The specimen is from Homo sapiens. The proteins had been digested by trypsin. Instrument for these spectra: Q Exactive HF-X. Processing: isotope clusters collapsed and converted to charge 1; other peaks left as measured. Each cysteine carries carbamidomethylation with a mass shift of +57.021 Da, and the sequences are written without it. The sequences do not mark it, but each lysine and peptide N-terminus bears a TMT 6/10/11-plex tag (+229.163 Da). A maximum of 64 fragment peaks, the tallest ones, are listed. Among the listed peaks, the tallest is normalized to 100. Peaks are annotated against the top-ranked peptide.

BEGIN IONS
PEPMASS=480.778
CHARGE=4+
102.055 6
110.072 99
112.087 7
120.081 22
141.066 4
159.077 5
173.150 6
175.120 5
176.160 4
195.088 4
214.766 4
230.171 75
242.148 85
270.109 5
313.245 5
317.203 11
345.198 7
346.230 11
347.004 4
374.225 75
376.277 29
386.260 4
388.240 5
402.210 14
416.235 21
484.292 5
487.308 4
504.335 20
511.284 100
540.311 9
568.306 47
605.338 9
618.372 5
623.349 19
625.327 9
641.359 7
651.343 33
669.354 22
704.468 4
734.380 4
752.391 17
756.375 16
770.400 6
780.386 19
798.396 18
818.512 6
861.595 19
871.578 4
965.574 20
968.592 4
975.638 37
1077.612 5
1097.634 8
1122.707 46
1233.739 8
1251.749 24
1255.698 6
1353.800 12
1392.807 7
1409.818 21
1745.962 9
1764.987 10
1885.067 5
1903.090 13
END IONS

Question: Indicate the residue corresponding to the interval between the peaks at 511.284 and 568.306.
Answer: Subtraction gives 57.022, which matches the residue mass of glycine (G) (57.021).

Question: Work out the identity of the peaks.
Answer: b3 at 511.284 | Imm-H at 110.072 | tag ion at 230.171 | b2 at 374.225 | b4 at 568.306 | y5 at 1122.707 | y4 at 975.638 | b5-H2O at 651.343 | y1 at 376.277 | y6 at 1251.749 | Imm-F at 120.081 | b5 at 669.354 | y8 at 1409.818 | y2 at 504.335 | b6-H2O at 780.386 | y3 at 861.595 | b6 at 798.396 | b1 at 317.203 | a2 at 346.230 | a4 at 540.311 | y6-H2O at 1233.739 | a5 at 641.359 | Imm-E at 102.055 | a6 at 770.400 | internal GT at 159.077 | internal GT-H2O at 141.066 | y2-NH3 at 487.308 | internal GH at 195.088

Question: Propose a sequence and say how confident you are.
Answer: {"SGHGTEFNKQK": "high"}

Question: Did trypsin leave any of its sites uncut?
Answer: 1 missed, following K9.

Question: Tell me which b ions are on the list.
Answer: b1, b2, b3, b4, b5 and b6.